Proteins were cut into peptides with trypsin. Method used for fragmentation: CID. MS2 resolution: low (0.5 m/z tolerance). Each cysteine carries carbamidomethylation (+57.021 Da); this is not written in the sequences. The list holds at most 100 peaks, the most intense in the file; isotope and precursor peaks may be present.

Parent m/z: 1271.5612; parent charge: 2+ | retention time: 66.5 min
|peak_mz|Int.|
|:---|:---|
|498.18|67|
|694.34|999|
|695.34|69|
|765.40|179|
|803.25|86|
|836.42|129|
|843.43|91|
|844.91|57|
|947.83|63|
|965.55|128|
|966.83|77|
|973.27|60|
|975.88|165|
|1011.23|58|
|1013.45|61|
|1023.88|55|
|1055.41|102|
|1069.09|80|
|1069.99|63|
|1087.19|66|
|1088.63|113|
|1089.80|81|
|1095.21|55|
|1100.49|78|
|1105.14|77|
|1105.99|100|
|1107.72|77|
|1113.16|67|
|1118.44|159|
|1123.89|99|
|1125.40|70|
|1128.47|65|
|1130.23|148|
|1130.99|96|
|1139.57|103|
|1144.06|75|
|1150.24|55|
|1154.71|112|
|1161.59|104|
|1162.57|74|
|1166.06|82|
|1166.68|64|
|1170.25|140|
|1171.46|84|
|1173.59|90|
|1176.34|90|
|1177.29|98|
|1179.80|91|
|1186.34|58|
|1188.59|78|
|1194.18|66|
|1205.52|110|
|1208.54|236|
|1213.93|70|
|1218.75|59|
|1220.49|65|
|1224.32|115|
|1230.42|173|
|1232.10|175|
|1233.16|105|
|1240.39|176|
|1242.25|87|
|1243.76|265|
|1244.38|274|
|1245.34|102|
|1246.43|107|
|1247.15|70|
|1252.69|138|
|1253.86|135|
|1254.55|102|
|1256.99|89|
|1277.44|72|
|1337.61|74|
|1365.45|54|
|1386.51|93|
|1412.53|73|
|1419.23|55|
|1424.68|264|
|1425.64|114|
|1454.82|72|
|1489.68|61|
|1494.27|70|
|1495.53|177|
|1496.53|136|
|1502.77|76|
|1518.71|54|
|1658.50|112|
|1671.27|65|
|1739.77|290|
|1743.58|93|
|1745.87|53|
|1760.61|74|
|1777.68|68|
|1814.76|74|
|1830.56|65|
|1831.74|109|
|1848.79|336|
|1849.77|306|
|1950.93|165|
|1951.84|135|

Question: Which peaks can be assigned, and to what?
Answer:
m/z 498.18: y3 +CYR
m/z 694.34: y5 +PV
m/z 765.40: y6 +A
m/z 836.42: y7 +A
m/z 965.55: y8 +E
m/z 1208.54: y10 +NE
m/z 1337.61: y11 +E
m/z 1424.68: y12 +S
m/z 1495.53: y13 +A
m/z 1739.77: y15 +PF
m/z 1950.93: y17 +PN
m/z 975.88: y17++
m/z 803.25: b7
m/z 1118.44: b10 +PFA
m/z 1205.52: b11 +S
m/z 1777.68: b16
m/z 1848.79: b17 +A
m/z 1100.49: b10-H2O
m/z 1188.59: b11-NH3
m/z 1831.74: b17-NH3
m/z 695.34: y5 iso1
m/z 1425.64: y12 iso1
m/z 1496.53: y13 iso1
m/z 1849.77: b17 iso1
m/z 1951.84: y17 iso1

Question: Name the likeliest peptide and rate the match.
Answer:
1. VTFDEPNPFASENEEAAPVCYR (confident)

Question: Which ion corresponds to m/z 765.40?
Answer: The ion y6 gives the peak at m/z 765.40; it corresponds to the last 6 residues (APVCYR), charge 1+.

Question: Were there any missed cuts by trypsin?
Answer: No.

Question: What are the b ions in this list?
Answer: b7, b10, b11, b16 and b17.

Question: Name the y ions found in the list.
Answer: y3, y5, y6, y7, y8, y10, y11, y12, y13, y15 and y17.